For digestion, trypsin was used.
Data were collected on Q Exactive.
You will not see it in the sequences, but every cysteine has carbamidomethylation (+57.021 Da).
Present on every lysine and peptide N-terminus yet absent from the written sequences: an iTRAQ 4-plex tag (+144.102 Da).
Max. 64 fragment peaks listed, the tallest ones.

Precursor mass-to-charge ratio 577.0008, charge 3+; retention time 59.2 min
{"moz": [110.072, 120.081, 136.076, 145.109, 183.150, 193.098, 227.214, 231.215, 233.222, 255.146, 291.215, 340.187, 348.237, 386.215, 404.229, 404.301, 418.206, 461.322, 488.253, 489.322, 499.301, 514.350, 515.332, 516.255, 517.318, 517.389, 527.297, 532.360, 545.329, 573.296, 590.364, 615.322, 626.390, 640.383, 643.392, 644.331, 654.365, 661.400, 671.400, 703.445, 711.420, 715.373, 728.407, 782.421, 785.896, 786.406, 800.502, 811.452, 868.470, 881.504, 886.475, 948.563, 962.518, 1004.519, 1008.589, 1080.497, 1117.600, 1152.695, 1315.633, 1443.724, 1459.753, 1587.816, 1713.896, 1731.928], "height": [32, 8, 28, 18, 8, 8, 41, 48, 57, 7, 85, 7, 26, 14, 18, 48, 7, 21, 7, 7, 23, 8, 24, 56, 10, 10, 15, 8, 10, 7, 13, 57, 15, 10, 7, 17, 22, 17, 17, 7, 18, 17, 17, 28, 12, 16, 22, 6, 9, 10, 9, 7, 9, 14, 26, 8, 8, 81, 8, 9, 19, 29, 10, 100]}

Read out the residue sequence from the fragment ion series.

The precursor is at m/z 577.0008, its charge is 3+, and its neutral mass is 1727.981 Da.

y series, read from the C-terminus, beginning at water plus a proton (19.018):
y1 291.215: +272.197 = K(+144.10)
y2 348.237: +57.022 = G
y3 461.322: +113.085 = L/I
y4 590.364: +129.042 = E
y5 703.445: +113.081 = L/I
y6 800.502: +97.057 = P
Last y -> MH+ (whole peptide): 928.49 = a gap of unknown composition

We read the b series from the N-terminus, starting from a proton (1.007):
b ion 404.229: +403.222 = a gap of unknown composition
b ion 517.318: +113.089 = L/I
b ion 654.365: +137.047 = H
b ion 782.421: +128.056 = Q

From b 782.421, y 800.502 and the neutral mass: 147.07 = F

That gives <403.222>LHQFPLELGK; these steps do not settle the rest. I and L are not distinguished.

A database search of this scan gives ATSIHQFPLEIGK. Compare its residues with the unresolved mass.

(itraq4)-ATS weighs 403.219, for the gap of 403.222.
Its calculated mass is 1727.981 Da, and the precursor gives 1727.981.

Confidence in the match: 99%
Fragment annotation:
291.215: y1
348.237: y2
461.322: y3
590.364: y4
703.445: y5
800.502: y6
404.229: b3
517.318: b4
654.365: b5
782.421: b6
386.215: b3-H2O
499.301: b4-H2O
340.187: int. PLE
110.072: Imm-H
120.081: Imm-F
145.109: cleaved tag